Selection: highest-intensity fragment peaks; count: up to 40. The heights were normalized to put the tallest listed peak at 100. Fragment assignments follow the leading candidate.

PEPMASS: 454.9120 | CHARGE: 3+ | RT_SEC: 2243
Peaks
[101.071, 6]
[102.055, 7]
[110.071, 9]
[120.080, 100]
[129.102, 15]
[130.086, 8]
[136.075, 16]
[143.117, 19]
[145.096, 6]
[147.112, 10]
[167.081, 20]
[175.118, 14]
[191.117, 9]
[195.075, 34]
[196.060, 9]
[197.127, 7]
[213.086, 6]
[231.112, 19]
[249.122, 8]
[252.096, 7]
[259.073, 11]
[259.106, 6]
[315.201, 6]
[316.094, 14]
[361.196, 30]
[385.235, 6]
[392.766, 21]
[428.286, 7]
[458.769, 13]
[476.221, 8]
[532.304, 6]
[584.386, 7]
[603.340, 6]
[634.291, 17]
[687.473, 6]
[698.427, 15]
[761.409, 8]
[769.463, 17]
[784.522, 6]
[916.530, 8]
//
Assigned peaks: 147.112 [y(1) +K] | 315.201 [y(3) +PA] | 584.386 [y(5) +LR] | 698.427 [y(6) +N] | 769.463 [y(7) +A] | 385.235 [y(7)^2] | 916.530 [y(8) +F] | 458.769 [y(8)^2] | 129.102 [y(1)-18] | 130.086 [y(1)-17] | 213.086 [b(2)-64] | 259.073 [b(2)-18] | 316.094 [b(3)-18] | 102.055 [a(1)] | 120.080 [imm(F)]
Proposed peptide: EM[+15.9949]GLFANLRPAK
Reliability: confident
Also possible: -
Formula: C60H99N17O17S
Mass error: +1.2 ppm
Intensity explained: 45%
Bond coverage: 6 of 11
Protein's organism: Phaeodactylum tricornutum
Residues whose order the peaks leave open: E1-L4, L8-R9, P10-A11

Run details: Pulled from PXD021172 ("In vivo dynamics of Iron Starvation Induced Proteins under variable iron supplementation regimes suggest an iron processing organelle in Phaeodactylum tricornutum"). Organism(s): Phaeodactylum tricornutum. Recorded for this sample: material: cells. Digest: trypsin. Spectrometer: Q Exactive Plus.